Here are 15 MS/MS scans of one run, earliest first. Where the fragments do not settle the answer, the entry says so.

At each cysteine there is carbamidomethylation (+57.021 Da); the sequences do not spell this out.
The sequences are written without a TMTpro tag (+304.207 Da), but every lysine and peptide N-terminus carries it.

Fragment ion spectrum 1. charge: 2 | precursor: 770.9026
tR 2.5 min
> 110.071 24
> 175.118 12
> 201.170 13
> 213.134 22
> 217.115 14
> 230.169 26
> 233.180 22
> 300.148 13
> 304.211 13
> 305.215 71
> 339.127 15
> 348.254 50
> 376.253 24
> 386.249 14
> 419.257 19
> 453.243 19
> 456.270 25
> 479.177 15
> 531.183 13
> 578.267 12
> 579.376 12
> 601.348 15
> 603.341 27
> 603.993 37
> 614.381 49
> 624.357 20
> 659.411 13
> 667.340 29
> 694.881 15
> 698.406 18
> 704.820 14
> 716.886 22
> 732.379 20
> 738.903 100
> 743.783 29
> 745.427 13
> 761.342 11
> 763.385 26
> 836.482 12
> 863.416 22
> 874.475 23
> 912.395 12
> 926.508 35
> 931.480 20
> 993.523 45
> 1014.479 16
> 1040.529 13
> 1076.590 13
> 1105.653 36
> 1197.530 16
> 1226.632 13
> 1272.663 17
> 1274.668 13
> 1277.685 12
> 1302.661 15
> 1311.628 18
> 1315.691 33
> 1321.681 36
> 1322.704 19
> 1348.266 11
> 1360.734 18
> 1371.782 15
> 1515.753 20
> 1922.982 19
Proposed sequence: NTM(+15.99)EMYK
Certainty: 90%
Modifications: oxidation on M3
Formula: C54[13C]14H111N11[15N]4O20S2
Theoretical neutral mass: 1539.7922 Da
Precursor mass error: -1.0 ppm
Measured neutral mass: 1539.791 Da
Interpreted peaks:
- 305.215: tag ion
- 419.257: b1+
- 603.341: b3-CH4SO+
- 614.381: y2+
- 667.340: b3+
- 738.903: parent-CH4SO++
- 745.427: y3+
- 874.475: y4+

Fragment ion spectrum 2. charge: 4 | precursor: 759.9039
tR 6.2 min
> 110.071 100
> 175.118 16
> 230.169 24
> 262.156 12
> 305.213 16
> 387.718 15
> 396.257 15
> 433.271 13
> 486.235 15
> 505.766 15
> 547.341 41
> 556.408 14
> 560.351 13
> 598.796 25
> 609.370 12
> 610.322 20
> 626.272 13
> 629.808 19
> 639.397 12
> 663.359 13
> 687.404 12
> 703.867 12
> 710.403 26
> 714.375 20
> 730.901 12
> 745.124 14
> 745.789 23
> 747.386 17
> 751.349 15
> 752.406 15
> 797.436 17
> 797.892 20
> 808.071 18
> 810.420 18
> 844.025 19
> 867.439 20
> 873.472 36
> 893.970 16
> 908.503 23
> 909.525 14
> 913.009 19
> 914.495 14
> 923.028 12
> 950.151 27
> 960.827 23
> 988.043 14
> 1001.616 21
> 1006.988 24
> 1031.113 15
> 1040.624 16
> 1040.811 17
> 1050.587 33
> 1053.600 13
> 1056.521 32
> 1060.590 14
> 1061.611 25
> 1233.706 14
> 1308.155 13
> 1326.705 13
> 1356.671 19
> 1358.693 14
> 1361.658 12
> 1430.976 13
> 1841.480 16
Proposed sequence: ELYYHGEPLNVNVHVTNNSTK
Certainty: 90%
Modifications: only the fixed ones
Formula: C123[13C]14H212N32[15N]4O41
Theoretical neutral mass: 3035.5962 Da
Precursor mass error: -3.2 ppm
Measured neutral mass: 3035.586 Da
Interpreted peaks:
- 110.071: imm(H)
- 305.213: tag ion
- 505.766: b5++
- 547.341: b2+
- 598.796: b7++
- 639.397: y3+
- 703.867: b9++
- 710.403: b3+
- 810.420: b11++
- 867.439: b12++
- 873.472: b4+

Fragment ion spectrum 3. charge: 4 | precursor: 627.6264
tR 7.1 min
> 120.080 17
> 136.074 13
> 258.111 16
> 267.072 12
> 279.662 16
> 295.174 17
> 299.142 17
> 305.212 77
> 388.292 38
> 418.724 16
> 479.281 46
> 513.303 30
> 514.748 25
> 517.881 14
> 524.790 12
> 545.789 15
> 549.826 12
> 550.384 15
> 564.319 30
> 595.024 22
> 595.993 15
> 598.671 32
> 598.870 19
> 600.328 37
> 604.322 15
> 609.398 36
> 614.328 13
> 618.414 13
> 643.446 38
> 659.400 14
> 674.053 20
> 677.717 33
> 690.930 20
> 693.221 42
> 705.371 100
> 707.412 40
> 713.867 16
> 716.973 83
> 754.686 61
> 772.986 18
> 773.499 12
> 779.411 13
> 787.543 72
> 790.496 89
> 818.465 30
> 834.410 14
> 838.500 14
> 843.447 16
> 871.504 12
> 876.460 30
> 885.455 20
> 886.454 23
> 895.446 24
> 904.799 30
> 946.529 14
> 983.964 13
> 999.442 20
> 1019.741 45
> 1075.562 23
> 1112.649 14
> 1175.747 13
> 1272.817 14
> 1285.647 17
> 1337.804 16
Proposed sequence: SSPEIQEPIKPLEK
Certainty: 90%
Modifications: only the fixed ones
Formula: C95[13C]21H194N20[15N]6O33
Theoretical neutral mass: 2506.4828 Da
Precursor mass error: -2.5 ppm
Measured neutral mass: 2506.476 Da
Interpreted peaks:
- 479.281: b2+
- 643.446: internal PIK
- 705.371: b4+
- 716.973: y7++
- 772.986: y8-NH3++
- 790.496: y4+
- 818.465: b5+
- 946.529: b6+
- 1075.562: b7+

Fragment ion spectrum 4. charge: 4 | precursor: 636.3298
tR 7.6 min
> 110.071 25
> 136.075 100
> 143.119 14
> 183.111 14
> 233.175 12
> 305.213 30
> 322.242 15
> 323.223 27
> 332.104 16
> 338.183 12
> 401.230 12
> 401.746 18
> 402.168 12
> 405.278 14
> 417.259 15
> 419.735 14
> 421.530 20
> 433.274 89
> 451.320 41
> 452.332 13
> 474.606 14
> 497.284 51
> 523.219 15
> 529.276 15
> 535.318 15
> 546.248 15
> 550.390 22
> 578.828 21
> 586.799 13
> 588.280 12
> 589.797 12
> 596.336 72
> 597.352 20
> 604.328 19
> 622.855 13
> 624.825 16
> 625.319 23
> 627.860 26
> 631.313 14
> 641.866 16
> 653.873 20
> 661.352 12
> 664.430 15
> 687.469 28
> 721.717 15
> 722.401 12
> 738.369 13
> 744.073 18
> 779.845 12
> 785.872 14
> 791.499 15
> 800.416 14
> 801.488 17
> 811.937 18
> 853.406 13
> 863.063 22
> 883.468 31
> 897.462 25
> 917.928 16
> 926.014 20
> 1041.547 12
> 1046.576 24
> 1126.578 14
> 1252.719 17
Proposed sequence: QYLDDCGNIINMHNVK
Certainty: 99%
Modifications: only the fixed ones
Formula: C97[13C]14H178N26[15N]4O33S2
Theoretical neutral mass: 2541.2965 Da
Precursor mass error: -2.5 ppm
Measured neutral mass: 2541.290 Da
Interpreted peaks:
- 110.071: imm(H)
- 136.075: imm(Y)
- 305.213: tag ion
- 332.104: internal CGN
- 405.278: a1+
- 433.274: b1+
- 451.320: y1+
- 550.390: y2+
- 596.336: b2+
- 664.430: y3+
- 722.401: y10++
- 801.488: y4+
- 1046.576: y6+

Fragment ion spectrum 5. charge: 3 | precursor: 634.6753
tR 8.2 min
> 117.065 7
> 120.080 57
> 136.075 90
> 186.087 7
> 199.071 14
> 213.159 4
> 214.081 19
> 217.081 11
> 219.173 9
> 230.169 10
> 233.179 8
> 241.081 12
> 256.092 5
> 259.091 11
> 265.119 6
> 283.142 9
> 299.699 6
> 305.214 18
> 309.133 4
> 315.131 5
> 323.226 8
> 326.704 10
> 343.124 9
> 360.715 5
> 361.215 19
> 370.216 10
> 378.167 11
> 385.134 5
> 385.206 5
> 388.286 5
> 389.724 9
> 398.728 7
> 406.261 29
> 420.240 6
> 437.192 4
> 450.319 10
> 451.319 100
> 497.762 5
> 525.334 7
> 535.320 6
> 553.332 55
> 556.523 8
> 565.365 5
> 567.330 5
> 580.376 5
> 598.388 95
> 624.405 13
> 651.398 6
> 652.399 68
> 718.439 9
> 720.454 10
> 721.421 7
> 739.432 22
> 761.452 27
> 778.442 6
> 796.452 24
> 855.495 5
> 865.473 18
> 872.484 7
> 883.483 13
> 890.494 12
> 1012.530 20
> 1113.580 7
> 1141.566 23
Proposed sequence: TFVSGSEEYFK
Certainty: 99%
Modifications: only the fixed ones
Formula: C76[13C]14H134N14[15N]4O26
Theoretical neutral mass: 1901.0068 Da
Precursor mass error: -1.4 ppm
Measured neutral mass: 1901.004 Da
Interpreted peaks:
- 120.080: imm(F)
- 136.075: imm(Y)
- 199.071: internal SE-H2O
- 217.081: internal SE
- 241.081: internal EE-H2O
- 259.091: internal EE
- 299.699: y2++
- 305.214: tag ion
- 406.261: b1+
- 451.319: y1+
- 525.334: a2+
- 535.320: b2-H2O+
- 553.332: b2+
- 580.376: y2-H2O+
- 598.388: y2+
- 624.405: a3+
- 652.399: b3+
- 721.421: b4-H2O+
- 739.432: b4+
- 761.452: y3+
- 778.442: b5-H2O+
- 796.452: b5+
- 855.495: a6+
- 865.473: b6-H2O+
- 872.484: y4-H2O+
- 883.483: b6+
- 890.494: y4+
- 1012.530: b7+
- 1113.580: a8+
- 1141.566: b8+

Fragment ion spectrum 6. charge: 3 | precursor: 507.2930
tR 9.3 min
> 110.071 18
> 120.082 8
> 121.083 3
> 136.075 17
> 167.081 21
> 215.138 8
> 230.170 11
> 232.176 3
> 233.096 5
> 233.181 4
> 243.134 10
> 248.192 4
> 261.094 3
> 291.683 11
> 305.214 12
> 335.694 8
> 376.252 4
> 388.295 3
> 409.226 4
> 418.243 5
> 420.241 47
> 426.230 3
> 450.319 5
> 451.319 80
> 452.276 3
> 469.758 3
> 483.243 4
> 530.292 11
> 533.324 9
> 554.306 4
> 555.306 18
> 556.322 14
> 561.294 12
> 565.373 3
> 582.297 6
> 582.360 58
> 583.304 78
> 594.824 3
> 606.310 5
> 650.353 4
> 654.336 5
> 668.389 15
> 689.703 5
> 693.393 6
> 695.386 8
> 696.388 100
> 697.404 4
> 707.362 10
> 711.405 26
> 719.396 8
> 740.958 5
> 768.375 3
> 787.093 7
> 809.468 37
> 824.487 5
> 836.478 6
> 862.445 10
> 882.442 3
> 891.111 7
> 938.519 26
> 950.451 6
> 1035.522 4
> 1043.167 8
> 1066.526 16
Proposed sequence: DYLLEMK
Certainty: 98%
Modifications: only the fixed ones
Formula: C57[13C]14H116N10[15N]4O19S
Theoretical neutral mass: 1518.8613 Da
Precursor mass error: -2.7 ppm
Measured neutral mass: 1518.857 Da
Interpreted peaks:
- 136.075: imm(Y)
- 215.138: internal LE-CO
- 243.134: internal LE
- 291.683: y2++
- 305.214: tag ion
- 420.241: b1+
- 451.319: y1+
- 555.306: a2+
- 582.360: y2+
- 583.304: b2+
- 668.389: a3+
- 693.393: y3-H2O+
- 696.388: b3+
- 711.405: y3+
- 809.468: b4+
- 824.487: y4+
- 938.519: b5+

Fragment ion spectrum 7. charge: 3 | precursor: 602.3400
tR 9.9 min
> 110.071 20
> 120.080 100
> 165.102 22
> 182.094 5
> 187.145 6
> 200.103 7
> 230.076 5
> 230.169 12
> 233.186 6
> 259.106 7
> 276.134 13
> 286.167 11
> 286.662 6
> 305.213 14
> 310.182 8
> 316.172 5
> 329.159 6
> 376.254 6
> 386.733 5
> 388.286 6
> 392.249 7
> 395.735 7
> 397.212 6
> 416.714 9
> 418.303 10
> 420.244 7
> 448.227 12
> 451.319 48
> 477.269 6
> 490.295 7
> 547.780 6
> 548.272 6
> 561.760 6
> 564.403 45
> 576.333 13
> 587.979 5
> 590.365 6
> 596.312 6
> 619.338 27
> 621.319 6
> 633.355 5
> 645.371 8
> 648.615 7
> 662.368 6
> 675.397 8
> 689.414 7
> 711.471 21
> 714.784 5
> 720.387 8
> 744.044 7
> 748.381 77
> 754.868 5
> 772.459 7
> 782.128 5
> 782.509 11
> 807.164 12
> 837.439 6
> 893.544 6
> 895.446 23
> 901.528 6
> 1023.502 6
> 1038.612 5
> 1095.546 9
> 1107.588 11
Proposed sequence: ANEEFQAFLK
Certainty: 99%
Modifications: only the fixed ones
Formula: C71[13C]14H131N15[15N]4O23
Theoretical neutral mass: 1804.0016 Da
Precursor mass error: -1.9 ppm
Measured neutral mass: 1803.998 Da
Interpreted peaks:
- 120.080: imm(F)
- 200.103: internal QA
- 276.134: internal FQ
- 305.213: tag ion
- 376.254: b1+
- 451.319: y1+
- 490.295: b2+
- 564.403: y2+
- 619.338: b3+
- 711.471: y3+
- 720.387: a4+
- 748.381: b4+
- 782.509: y4+
- 893.544: y5-NH3+
- 895.446: b5+
- 1023.502: b6+

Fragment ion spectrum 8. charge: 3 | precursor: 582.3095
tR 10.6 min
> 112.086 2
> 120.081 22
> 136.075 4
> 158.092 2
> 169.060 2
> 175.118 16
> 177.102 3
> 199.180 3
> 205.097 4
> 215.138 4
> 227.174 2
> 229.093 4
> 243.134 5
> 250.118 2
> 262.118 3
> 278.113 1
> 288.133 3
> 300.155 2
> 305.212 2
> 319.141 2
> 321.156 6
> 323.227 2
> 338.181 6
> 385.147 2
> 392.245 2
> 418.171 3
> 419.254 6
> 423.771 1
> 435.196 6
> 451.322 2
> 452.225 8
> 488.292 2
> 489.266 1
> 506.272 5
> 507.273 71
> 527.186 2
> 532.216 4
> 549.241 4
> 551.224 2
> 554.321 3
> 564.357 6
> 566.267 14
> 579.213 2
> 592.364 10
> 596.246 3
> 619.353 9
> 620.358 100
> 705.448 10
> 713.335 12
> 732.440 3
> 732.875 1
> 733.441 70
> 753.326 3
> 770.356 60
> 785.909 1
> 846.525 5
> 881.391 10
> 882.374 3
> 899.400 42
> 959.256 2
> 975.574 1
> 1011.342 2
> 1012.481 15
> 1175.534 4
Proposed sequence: SDLLLEGFNNYR
Certainty: 99%
Modifications: only the fixed ones
Formula: C72[13C]7H122N18[15N]2O24
Theoretical neutral mass: 1743.9116 Da
Precursor mass error: -2.8 ppm
Measured neutral mass: 1743.907 Da
Interpreted peaks:
- 112.086: imm(R-NH3)
- 120.081: imm(F)
- 136.075: imm(Y)
- 158.092: y1-NH3+
- 175.118: y1+
- 177.102: internal GF-CO
- 199.180: internal LL-CO
- 205.097: internal GF
- 215.138: internal LE-CO
- 227.174: internal LL
- 229.093: internal NN
- 243.134: internal LE
- 250.118: internal NY-CO
- 262.118: internal FN
- 278.113: internal NY
- 300.155: internal LEG
- 305.212: tag ion
- 319.141: internal GFN
- 321.156: y2-NH3+
- 338.181: y2+
- 392.245: b1+
- 435.196: y3-NH3+
- 452.225: y3+
- 489.266: b2-H2O+
- 507.273: b2+
- 549.241: y4-NH3+
- 566.267: y4+
- 592.364: a3+
- 620.358: b3+
- 705.448: a4+
- 713.335: y5+
- 733.441: b4+
- 753.326: y6-NH3+
- 770.356: y6+
- 846.525: b5+
- 881.391: y7-H2O+
- 882.374: y7-NH3+
- 899.400: y7+
- 975.574: b6+
- 1012.481: y8+

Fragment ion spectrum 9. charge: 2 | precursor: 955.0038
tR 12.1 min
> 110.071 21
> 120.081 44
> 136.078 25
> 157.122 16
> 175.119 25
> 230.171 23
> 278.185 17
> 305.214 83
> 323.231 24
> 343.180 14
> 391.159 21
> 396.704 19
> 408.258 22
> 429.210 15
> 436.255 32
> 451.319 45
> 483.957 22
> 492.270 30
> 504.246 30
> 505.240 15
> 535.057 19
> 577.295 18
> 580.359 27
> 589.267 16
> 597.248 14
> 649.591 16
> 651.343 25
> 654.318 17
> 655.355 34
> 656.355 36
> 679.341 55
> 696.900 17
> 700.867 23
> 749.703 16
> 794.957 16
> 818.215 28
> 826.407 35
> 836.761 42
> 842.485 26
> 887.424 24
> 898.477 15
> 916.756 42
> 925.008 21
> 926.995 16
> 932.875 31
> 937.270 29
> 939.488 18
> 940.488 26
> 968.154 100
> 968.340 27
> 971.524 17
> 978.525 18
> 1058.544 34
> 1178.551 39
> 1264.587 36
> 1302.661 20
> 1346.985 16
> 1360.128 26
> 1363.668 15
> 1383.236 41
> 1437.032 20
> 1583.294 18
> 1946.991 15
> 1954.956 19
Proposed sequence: MNEFLENFEK
Certainty: 99%
Modifications: only the fixed ones
Formula: C74[13C]14H135N15[15N]4O25S
Theoretical neutral mass: 1907.9948 Da
Precursor mass error: -0.9 ppm
Measured neutral mass: 1907.993 Da
Interpreted peaks:
- 120.081: imm(F)
- 305.214: tag ion
- 408.258: a1+
- 436.255: b1+
- 451.319: y1+
- 580.359: y2+
- 651.343: a3+
- 679.341: b3+
- 826.407: b4+
- 939.488: b5+

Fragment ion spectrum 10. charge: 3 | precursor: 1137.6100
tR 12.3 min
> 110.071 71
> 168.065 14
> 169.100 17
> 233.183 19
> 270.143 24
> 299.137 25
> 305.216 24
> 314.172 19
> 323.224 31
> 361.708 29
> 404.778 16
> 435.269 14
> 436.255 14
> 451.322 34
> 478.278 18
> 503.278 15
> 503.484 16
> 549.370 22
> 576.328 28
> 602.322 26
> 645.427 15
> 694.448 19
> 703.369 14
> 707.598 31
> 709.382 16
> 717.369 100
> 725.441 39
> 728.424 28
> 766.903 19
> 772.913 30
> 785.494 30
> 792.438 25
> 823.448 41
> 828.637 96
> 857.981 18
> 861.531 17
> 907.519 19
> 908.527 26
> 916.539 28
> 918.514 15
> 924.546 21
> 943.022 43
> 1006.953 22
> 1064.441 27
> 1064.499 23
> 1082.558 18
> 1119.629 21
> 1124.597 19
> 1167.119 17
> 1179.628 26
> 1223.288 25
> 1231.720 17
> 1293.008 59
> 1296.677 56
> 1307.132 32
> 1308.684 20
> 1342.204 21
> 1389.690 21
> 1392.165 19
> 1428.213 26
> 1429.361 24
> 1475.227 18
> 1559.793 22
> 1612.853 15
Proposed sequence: LVQSTDGYAGHVIIETVAPNSPAAIADLQR
Certainty: 60%
Measured neutral mass: 3409.808 Da
Interpreted peaks:
- 110.071: imm(H)
- 299.137: internal PNS
- 305.216: tag ion
- 602.322: y5+
- 645.427: b3+
- 703.369: y14-NH3++
- 717.369: b11++
- 766.903: b12++
- 823.448: b13++
- 1296.677: b10+

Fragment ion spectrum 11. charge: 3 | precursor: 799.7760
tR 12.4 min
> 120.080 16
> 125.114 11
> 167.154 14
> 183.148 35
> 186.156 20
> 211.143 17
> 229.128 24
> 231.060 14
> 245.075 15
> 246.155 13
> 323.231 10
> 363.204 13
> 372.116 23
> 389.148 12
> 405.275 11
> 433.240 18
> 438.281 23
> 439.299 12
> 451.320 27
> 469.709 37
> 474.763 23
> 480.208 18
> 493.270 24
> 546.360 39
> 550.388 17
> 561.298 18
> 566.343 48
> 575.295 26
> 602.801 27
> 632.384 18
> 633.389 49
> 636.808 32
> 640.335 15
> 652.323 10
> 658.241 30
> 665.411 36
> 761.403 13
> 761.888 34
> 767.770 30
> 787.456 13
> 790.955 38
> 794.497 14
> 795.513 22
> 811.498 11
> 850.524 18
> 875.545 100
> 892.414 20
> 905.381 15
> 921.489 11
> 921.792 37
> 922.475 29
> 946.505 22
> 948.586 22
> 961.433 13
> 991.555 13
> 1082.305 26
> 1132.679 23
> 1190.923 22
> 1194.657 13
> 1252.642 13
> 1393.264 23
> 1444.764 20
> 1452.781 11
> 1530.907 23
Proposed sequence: GALSPGGFDDSTLPLVDK
Certainty: 90%
Modifications: only the fixed ones
Formula: C95[13C]14H175N21[15N]4O34
Theoretical neutral mass: 2396.3084 Da
Precursor mass error: -0.9 ppm
Measured neutral mass: 2396.306 Da
Interpreted peaks:
- 120.080: imm(F)
- 405.275: a2+
- 438.281: y5++
- 451.320: y1+
- 546.360: b3+
- 566.343: y2+
- 633.389: b4+
- 665.411: y3+
- 787.456: b6+
- 875.545: y5+
- 991.555: b8+

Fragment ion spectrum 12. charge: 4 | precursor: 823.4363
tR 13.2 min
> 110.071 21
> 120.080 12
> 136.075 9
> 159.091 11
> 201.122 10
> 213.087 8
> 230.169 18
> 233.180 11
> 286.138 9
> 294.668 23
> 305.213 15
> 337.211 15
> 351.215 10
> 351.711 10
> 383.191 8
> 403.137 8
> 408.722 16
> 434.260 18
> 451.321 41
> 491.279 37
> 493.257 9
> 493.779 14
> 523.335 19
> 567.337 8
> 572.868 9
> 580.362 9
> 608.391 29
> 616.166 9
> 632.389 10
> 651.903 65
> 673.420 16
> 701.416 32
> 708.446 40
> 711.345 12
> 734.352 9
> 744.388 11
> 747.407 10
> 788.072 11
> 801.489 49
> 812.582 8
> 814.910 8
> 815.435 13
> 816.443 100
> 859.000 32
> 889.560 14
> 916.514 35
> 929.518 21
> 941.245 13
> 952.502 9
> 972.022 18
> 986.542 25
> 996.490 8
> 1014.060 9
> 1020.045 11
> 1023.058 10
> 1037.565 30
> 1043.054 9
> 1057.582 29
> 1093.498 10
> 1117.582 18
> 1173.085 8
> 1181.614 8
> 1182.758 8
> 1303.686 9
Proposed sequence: EGPIDLGACNQDDWISAVRPVIEK
Certainty: 99%
Modifications: only the fixed ones
Formula: C132[13C]14H234N34[15N]4O45S
Theoretical neutral mass: 3289.7262 Da
Precursor mass error: -3.1 ppm
Measured neutral mass: 3289.716 Da
Interpreted peaks:
- 159.091: imm(W)
- 201.122: internal IS
- 286.138: internal DLG
- 305.213: tag ion
- 383.191: internal GPID
- 403.137: internal CNQ
- 434.260: b1+
- 451.321: y1+
- 491.279: b2+
- 523.335: y6++
- 572.868: y7++
- 580.362: y2+
- 608.391: y8++
- 651.903: y9++
- 673.420: a4+
- 701.416: b4+
- 708.446: y10++
- 788.072: y18+++
- 801.489: y11++
- 816.443: b5+
- 859.000: y12++
- 889.560: y5+
- 916.514: y13++
- 929.518: b6+
- 972.022: y14-NH3++
- 986.542: b7+
- 1037.565: y15++
- 1057.582: b8+
- 1117.582: y16++
- 1173.085: y18-NH3++
- 1181.614: y18++

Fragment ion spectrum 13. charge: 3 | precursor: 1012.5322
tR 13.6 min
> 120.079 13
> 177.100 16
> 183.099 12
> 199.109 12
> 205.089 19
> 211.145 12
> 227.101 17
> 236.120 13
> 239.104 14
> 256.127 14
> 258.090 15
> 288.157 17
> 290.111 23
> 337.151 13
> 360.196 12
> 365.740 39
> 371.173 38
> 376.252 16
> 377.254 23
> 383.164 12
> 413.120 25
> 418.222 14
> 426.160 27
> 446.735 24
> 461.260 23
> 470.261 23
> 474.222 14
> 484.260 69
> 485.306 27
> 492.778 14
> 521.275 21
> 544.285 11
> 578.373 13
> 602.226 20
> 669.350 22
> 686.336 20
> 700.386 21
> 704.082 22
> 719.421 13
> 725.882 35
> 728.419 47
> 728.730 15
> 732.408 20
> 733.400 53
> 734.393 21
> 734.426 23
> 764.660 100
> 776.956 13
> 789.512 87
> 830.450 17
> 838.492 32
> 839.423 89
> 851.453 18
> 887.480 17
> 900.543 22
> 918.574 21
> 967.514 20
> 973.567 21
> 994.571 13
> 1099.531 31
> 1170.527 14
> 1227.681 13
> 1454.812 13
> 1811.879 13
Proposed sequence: DIAEPHIPCLMPEYFEPQIK
Certainty: 90%
Modifications: only the fixed ones
Formula: C127[13C]14H217N27[15N]4O38S2
Theoretical neutral mass: 3034.5793 Da
Precursor mass error: -1.5 ppm
Measured neutral mass: 3034.575 Da
Interpreted peaks:
- 120.079: imm(F)
- 371.173: internal IPC
- 484.260: b6++
- 669.350: b9++
- 725.882: b10++
- 733.400: b4+
- 789.512: y4+
- 830.450: b5+
- 900.543: y5-H2O+
- 918.574: y5+
- 967.514: b6+
- 1454.812: y9+

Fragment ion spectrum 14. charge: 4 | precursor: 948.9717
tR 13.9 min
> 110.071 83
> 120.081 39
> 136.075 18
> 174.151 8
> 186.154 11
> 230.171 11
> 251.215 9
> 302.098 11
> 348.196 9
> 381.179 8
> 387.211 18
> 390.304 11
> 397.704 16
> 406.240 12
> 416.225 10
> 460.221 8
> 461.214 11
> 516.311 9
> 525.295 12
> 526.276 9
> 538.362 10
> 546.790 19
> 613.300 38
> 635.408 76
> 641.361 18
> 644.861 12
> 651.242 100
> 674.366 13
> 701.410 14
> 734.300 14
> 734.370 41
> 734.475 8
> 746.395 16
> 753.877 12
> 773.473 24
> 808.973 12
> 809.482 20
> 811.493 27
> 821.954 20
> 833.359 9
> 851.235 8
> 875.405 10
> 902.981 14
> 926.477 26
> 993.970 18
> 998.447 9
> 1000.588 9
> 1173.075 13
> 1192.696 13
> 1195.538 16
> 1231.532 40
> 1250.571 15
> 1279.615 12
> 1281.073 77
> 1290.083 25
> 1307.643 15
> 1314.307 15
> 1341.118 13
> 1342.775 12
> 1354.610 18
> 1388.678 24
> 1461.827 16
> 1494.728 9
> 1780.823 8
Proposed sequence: SPQETYDVYCYVDHLDGDVFHLTVPSK
Certainty: 90%
Modifications: only the fixed ones
Formula: C159[13C]14H256N36[15N]4O53S
Theoretical neutral mass: 3791.8638 Da
Precursor mass error: -1.6 ppm
Measured neutral mass: 3791.858 Da
Interpreted peaks:
- 110.071: imm(H)
- 120.081: imm(F)
- 136.075: imm(Y)
- 538.362: y2+
- 635.408: y3+
- 734.300: internal PQETYD
- 734.475: y4+
- 746.395: b4+
- 1231.532: b18++
- 1281.073: b19++
- 1354.610: b20++

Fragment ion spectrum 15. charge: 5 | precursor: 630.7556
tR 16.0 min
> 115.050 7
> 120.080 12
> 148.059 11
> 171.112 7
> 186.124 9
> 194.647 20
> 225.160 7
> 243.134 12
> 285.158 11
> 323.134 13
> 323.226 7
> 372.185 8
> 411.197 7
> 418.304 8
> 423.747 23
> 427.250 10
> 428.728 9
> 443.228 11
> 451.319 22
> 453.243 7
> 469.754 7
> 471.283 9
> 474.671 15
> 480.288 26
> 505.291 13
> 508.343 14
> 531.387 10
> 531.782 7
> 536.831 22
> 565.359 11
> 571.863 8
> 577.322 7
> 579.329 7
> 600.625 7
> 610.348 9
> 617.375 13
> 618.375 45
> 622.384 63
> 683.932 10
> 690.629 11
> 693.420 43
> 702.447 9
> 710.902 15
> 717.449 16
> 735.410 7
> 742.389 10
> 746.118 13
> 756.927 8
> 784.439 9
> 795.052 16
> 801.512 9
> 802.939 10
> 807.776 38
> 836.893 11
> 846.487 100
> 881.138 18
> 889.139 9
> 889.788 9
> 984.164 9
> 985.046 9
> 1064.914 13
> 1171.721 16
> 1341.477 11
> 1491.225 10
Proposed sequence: AELVEIIVETEAQTGVSGINVAGGGK
Certainty: 90%
Modifications: only the fixed ones
Formula: C125[13C]14H235N31[15N]4O46
Theoretical neutral mass: 3148.7477 Da
Precursor mass error: -1.9 ppm
Measured neutral mass: 3148.742 Da
Interpreted peaks:
- 372.185: internal SGIN
- 451.319: y1+
- 505.291: b2+
- 508.343: y2+
- 565.359: y3+
- 618.375: b3+
- 622.384: y4+
- 693.420: y5+
- 710.902: y13++
- 717.449: b4+
- 846.487: b5+
- 1171.721: b8+

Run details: organism=Homo sapiens. Experimental condition: run type: fraction series; material: spinal cord tissue; extract: high-pH reversed-phase peptide fraction; fraction: 86. Enzyme used for proteolysis: trypsin. Instrument = Orbitrap Astral; fragmentation = HCD.